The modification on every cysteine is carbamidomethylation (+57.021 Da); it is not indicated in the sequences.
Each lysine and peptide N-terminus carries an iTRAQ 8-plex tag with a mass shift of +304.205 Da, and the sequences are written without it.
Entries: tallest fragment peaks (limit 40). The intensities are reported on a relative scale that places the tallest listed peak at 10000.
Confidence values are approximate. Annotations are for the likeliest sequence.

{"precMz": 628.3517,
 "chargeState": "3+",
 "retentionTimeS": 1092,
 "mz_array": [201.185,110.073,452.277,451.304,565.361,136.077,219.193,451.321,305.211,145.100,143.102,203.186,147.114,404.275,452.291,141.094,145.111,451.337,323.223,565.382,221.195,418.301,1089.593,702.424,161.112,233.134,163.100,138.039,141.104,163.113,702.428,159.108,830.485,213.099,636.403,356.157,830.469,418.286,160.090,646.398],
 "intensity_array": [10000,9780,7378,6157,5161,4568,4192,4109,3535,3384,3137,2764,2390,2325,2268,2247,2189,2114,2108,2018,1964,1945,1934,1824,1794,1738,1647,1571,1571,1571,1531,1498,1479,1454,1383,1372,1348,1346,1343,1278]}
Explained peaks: y1 +K 451.32, b1 +F 452.28, b2 +I 565.36, b3 +H 702.42, b5 +AG 830.49, imm(H) 110.07, imm(Y) 136.08, cleaved tag 305.21
Top candidate: FIHAGPYDNLK
Estimated confidence: 98%
Next best: none found
Modifications: only the fixed ones
Error: -12.2 ppm
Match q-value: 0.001
From protein: CBS domain-containing protein (Ahy_A01g000941, A0A445ELY7)
Residues: 278-288
Observed mass: 1882.033 Da

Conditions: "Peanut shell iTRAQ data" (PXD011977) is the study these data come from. The sample analysed here came from Arachis hypogaea. Sample details: run type: fraction series; material: shell; extract: high-pH reversed-phase peptide fraction; itraq channels: mixed treatment conditions. The proteins underwent trypsin digestion. The data come from TripleTOF 5600.